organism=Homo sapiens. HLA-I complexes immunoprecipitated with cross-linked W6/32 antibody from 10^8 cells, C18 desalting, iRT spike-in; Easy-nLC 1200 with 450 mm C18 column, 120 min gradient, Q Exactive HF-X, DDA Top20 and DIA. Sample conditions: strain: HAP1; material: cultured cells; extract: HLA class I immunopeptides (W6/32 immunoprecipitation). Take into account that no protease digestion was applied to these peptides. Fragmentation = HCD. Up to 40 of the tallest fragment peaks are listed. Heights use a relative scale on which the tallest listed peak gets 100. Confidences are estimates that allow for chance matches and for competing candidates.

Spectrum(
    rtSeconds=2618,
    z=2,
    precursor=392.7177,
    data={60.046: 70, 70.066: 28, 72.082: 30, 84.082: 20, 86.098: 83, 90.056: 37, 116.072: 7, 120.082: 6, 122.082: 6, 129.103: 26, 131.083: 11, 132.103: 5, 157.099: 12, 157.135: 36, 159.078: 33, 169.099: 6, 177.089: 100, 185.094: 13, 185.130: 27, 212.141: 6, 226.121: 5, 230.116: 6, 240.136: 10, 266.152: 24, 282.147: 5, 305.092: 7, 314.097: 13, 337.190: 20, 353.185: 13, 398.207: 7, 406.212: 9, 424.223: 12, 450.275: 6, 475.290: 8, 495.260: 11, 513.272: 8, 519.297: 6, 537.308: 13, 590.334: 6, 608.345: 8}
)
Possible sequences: {"LASPPAASA": 0.99}
Chemical formula: C34H57N9O12; Monoisotopic mass: 783.4127 Da; Explained intensity: 78%; Bonds covered: 5 of 8; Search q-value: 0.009; Source protein: Transmembrane protein 59-like (TMEM59L, Q9UK28); Location: 17-25; Neutral mass: 783.421 Da
Explained peaks: 90.06 y_1; 177.09 y_2; 513.27 y_6; 185.13 b_2; 537.31 b_6; 608.35 b_7; 159.08 y_2-H2O; 230.12 y_3-H2O; 398.21 y_5-H2O; 495.26 y_6-H2O; 519.30 b_6-H2O; 590.33 b_7-H2O; 157.14 a_2; 157.10 int SP-CO; 169.10 int PA; 185.09 int SP; 240.14 int PAA; 266.15 int PPA; 282.15 int SPP; 337.19 int PPAA; 353.19 int ASPP; 424.22 int PPAAS; 60.05 imm. S; 70.07 imm. P; 86.10 imm. L/I